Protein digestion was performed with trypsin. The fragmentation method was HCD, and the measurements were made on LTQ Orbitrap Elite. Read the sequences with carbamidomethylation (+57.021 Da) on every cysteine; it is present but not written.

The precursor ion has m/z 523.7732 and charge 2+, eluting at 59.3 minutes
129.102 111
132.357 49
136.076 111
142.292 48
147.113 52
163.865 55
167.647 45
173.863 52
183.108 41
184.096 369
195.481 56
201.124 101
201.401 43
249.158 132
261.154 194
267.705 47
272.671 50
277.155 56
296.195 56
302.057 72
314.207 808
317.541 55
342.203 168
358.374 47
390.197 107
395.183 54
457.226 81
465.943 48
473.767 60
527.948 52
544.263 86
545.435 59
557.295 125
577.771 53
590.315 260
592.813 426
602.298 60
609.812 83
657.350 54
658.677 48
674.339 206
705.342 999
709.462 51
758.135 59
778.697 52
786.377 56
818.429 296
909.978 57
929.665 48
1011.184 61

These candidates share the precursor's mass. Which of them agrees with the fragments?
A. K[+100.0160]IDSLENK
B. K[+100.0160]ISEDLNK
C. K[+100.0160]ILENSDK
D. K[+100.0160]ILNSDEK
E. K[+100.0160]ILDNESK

Chosen: A (K[+100.0160]IDSLENK). The b and y ion matches total 11 for A, 6 for B, 4 for C, 4 for D and 4 for E.

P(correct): 99%
Labelled peaks: y1-H2O = 129.102, y1 = 147.113, a1 = 201.124, y2 = 261.154, a2 = 314.207, b2 = 342.203, y3 = 390.197, b3 = 457.226, b4 = 544.263, y5 = 590.315, b5 = 657.350, y6 = 705.342, b6 = 786.377, y7 = 818.429